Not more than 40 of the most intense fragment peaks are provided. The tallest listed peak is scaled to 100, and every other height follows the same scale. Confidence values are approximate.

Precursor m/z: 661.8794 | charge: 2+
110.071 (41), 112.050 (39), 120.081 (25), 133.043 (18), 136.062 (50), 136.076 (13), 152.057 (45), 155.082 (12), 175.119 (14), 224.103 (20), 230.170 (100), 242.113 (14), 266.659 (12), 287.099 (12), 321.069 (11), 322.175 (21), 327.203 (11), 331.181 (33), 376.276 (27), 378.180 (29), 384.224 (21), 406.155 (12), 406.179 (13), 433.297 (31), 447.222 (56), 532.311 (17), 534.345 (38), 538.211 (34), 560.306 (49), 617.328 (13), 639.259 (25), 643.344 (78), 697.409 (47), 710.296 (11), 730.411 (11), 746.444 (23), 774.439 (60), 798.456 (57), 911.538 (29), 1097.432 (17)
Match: GPSGLLTYTGK[+229.1629]
Reliability: 99%
Modifications: a TMT 6/10/11-plex tag on K11
Theoretical neutral mass: 1321.7445 Da
Precursor mass error: -0.2 ppm
Intensity explained: 33%
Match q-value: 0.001
Observed mass: 1321.744 Da
Fragment annotation: 136.076 imm. Y; 155.082 b2; 224.103 b3-18; 230.170 intact tag; 242.113 b3; 376.276 y1; 433.297 y2; 534.345 y3; 697.409 y4; 798.456 y5; 911.538 y6

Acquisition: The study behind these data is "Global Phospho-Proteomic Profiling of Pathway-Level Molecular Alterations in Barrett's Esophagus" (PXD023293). Species: Homo sapiens. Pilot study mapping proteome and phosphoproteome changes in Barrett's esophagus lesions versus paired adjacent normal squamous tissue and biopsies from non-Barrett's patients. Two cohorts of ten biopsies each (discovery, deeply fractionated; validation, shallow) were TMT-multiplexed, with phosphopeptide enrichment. Recorded for this sample: material: esophageal biopsy; multiplexed: Barrett's esophagus, paired adjacent normal and non-Barrett's control biopsies. The protease here was trypsin. Run on Q Exactive HF-X. Fragment peaks have been charge-reduced to 1+ wherever their charge could be determined.